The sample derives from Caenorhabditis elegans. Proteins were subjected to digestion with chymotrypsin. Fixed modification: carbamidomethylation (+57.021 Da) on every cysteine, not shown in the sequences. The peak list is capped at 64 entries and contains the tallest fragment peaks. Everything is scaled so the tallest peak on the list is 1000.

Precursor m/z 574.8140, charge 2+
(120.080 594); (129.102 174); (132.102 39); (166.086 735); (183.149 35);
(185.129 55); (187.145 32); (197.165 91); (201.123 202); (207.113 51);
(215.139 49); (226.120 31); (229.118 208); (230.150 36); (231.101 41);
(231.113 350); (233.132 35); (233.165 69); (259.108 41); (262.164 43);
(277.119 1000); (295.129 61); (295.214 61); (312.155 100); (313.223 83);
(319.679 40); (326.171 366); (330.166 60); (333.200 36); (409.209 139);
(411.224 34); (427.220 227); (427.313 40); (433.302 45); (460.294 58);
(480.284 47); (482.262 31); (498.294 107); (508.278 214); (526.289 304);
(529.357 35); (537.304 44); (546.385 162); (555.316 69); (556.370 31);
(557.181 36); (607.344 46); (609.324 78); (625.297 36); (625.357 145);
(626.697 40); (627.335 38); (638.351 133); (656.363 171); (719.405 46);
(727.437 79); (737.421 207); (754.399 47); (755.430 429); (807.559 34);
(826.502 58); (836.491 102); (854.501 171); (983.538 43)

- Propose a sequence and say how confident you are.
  {"KTPLDTVVEF": 0.99}

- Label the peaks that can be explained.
  * 277.119 = y2-H2O
* 166.086 = y1
* 120.080 = imm. F
* 755.430 = b7
* 326.171 = int. PLD
* 526.289 = int. PLDTV
* 427.220 = int. TPLD
* 229.118 = int. LD
* 737.421 = b7-H2O
* 201.123 = int. TV
* 854.501 = b8
* 656.363 = b6
* 625.357 = int. PLDTVV
* 638.351 = b6-H2O
* 836.491 = b8-H2O
* 312.155 = int. LDT-H2O
* 727.437 = a7
* 555.316 = b5
* 295.129 = y2
* 330.166 = int. LDT
* 826.502 = a8
* 537.304 = b5-H2O
* 983.538 = b9
* 319.679 = b6-H2O^2
* 230.150 = b2

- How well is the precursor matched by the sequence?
  Expected m/z 574.8135; deviation +0.8 ppm.

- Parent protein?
  Adenylate kinase (let-754, P34346), residues 130 to 139.

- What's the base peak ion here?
  m/z 277.119, ion y2-H2O, the last 2 residues (EF), charge 1+ after loss of water.

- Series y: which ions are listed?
  y1 and y2.